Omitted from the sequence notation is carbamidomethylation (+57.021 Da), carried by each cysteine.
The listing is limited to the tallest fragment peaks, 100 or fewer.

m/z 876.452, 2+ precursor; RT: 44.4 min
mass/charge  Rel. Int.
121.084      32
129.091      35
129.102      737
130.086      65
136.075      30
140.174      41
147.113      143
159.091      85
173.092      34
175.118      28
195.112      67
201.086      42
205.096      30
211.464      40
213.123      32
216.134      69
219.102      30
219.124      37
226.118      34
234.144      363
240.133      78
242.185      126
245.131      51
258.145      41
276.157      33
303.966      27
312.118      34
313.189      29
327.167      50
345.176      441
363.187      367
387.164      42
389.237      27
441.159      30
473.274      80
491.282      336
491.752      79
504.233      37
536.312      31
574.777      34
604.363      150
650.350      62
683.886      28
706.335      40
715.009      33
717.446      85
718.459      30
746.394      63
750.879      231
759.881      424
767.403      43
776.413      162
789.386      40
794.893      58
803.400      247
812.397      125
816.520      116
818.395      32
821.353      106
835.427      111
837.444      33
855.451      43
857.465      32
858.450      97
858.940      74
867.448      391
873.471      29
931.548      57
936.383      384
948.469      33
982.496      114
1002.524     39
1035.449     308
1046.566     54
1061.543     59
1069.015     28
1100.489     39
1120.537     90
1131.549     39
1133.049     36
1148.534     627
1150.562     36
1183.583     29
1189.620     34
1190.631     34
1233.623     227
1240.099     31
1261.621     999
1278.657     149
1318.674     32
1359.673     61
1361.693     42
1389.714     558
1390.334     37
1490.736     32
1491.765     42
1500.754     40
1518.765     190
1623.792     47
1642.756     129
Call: AEWYRDDVLLKESK [99%]
Modifications: none
Molecular formula: C79H122N20O25
Calculated mass: 1750.8890 Da
Cleavages seen: 11 of 13
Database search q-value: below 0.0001
Protein: Myomesin 2 (Myom2, Q14BI5)
Position in protein: 314-327
Species: Mus musculus
Measured neutral mass: 1750.889 Da
Ions assigned: 129.102 -> y1-H2O; 130.086 -> y1-NH3; 136.075 -> Imm-Y; 147.113 -> y1; 159.091 -> Imm-W; 173.092 -> a2; 201.086 -> b2; 216.134 -> y2-H2O; 234.144 -> y2; 240.133 -> int(KE-H2O); 242.185 -> int(LK); 258.145 -> int(KE); 345.176 -> y3-H2O; 363.187 -> y3; 387.164 -> b3; 473.274 -> y4-H2O; 491.282 -> y4; 574.777 -> b9++; 604.363 -> y5; 706.335 -> b5; 717.446 -> y6; 750.879 -> b12-H2O++; 759.881 -> b12++; 767.403 -> y12-H2O++; 776.413 -> y12++; 794.893 -> b13-NH3++; 803.400 -> b13++; 816.520 -> y7; 821.353 -> b6; 867.448 -> p-H2O++; 931.548 -> y8; 936.383 -> b7; 1035.449 -> b8; 1046.566 -> y9; 1120.537 -> a9; 1148.534 -> b9; 1233.623 -> a10; 1261.621 -> b10; 1389.714 -> b11; 1500.754 -> b12-H2O; 1518.765 -> b12

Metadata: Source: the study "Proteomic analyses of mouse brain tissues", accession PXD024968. Derived from Mus musculus. Digested with trypsin. For these measurements the instrument was Q Exactive HF and fragmentation was done by HCD.